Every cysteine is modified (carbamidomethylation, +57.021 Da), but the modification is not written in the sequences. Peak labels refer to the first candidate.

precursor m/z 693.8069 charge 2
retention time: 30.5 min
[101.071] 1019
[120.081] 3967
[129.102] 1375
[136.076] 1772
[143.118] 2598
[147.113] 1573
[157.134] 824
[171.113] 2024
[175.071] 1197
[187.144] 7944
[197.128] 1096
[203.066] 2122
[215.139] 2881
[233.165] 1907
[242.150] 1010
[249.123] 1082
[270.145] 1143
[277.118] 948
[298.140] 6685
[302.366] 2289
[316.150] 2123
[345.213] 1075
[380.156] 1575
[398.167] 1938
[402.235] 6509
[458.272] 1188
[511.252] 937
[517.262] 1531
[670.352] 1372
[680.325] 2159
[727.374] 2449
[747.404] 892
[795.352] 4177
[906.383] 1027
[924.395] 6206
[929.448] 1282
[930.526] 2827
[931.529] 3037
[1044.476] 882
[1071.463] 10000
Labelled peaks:
  147.113 y1
  345.213 y3
  402.235 y4
  517.262 y5
  680.325 y6
  795.352 y7
  924.395 y8
  1071.463 y9
  203.066 b2
  316.150 b3
  129.102 y1-18
  906.383 y8-18
  298.140 b3-18
  175.071 a2
  249.123 internal FE-28
  277.118 internal FE
  120.081 immonium F
  136.076 immonium Y
Rank 1: DSIFEDYDGPTK
Conf.: very strong, 99%
Other possibilities: none in contention
Monoisotopic mass: 1385.5987 Da | Bond coverage: 9 of 11 | Protein: Lpg0081 family Dot/Icm T4SS effector (JBJ86_11830, A0AAN5T1D1) | Position in protein: 333-344

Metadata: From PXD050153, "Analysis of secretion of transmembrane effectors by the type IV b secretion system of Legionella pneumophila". Source organism: Legionella pneumophila. The proteins underwent trypsin digestion. Note that the data were acquired on Q Exactive with HCD fragmentation.